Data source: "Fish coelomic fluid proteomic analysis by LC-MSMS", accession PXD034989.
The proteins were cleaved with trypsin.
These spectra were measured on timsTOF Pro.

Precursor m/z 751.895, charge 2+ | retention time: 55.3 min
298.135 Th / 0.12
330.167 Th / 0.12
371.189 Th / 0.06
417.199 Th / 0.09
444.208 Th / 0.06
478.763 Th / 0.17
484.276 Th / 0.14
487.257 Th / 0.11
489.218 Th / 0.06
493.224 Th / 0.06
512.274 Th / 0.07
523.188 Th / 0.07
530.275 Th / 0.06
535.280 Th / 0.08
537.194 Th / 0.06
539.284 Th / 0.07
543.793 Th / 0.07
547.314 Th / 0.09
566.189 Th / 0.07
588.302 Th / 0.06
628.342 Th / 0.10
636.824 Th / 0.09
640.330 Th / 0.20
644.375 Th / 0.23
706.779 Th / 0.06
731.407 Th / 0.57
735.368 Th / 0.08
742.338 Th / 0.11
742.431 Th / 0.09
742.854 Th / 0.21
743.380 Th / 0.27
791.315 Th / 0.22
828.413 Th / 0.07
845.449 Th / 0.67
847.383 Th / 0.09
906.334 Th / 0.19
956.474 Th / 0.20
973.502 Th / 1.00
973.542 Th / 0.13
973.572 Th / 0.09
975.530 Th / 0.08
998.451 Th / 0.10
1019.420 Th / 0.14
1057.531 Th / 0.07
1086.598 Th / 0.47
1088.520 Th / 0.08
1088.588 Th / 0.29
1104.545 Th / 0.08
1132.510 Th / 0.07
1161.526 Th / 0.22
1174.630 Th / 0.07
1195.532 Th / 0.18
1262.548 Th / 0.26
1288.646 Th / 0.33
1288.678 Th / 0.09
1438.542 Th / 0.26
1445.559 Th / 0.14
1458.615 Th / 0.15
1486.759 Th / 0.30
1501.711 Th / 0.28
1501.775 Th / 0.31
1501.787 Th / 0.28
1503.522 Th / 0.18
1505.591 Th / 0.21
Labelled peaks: 644.375 -> y5+; 731.407 -> y6+ +S; 845.449 -> y7+ +N; 973.502 -> y8+ +Q; 487.257 -> y8++; 1086.598 -> y9+ +L; 543.793 -> y9++; 1288.646 -> y11+ +DS; 330.167 -> b3+ +TID; 417.199 -> b4+ +S; 530.275 -> b5+ +L; 828.413 -> y7-NH3+; 956.474 -> y8-NH3+; 535.280 -> y9-NH3++; 512.274 -> b5-H2O+; 640.330 -> b6-H2O+; 743.380 -> precursor-NH3++; 444.208 -> int(DSLQ)
Best match: TIDSLQNSVEQLR - high
Formula: C62H107N19O24; Explained intensity: 42%; From protein: Apolipoprotein B-100 (apoba, A0A9R0AHN3); Location: 4108-4120; Precursor neutral mass: 1501.775 Da; Order not shown by the fragments: T1-I2, V9-R13